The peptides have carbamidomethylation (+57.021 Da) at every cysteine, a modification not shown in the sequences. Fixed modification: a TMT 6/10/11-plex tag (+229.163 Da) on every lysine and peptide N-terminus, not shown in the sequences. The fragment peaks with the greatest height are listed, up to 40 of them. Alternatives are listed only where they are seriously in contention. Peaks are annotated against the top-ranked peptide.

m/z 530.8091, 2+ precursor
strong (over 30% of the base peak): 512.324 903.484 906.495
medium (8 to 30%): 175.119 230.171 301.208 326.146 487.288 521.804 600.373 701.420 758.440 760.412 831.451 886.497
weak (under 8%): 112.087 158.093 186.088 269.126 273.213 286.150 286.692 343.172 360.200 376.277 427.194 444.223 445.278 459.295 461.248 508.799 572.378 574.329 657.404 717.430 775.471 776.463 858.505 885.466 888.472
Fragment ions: y(1) +R (175.119), y(3) +GQ (360.200), y(4) +T (461.248), y(5) +I (574.329), y(6) +W (760.412), b(1) +A (301.208), b(2) +W (487.288), b(3) +I (600.373), b(4) +T (701.420), b(5) +G (758.440), b(6) +Q (886.497), y(1)-NH3 (158.093), y(2)-NH3 (286.150), y(3)-NH3 (343.172), y(4)-NH3 (444.223), a(1) (273.213), a(2) (459.295), a(3) (572.378), a(6) (858.505), p-H2O^2+ (521.804), imm R-NH3 (112.087), tag ion (230.171)
Putative IDs: {"AWITGQR": "99%"}
PTMs: only the fixed ones
Elemental formula: C45[13C]4H78N13[15N]O12
Mass error: +0.8 ppm
Cleavages seen: 6 of 6
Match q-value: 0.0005
Residues whose order the peaks leave open: none

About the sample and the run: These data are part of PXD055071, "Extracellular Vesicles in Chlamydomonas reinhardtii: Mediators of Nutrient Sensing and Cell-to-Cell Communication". Sample from Chlamydomonas reinhardtii. Cells grown in TAP or nitrogen-free TAP under continuous light at 25 °C; extracellular vesicles isolated from culture medium and proteins analysed by LC-MS/MS on an Orbitrap Fusion. Recorded for this sample: material: extracellular vesicles from culture medium. Enzyme: trypsin. Precursors were fragmented using HCD; instrument: Orbitrap Fusion.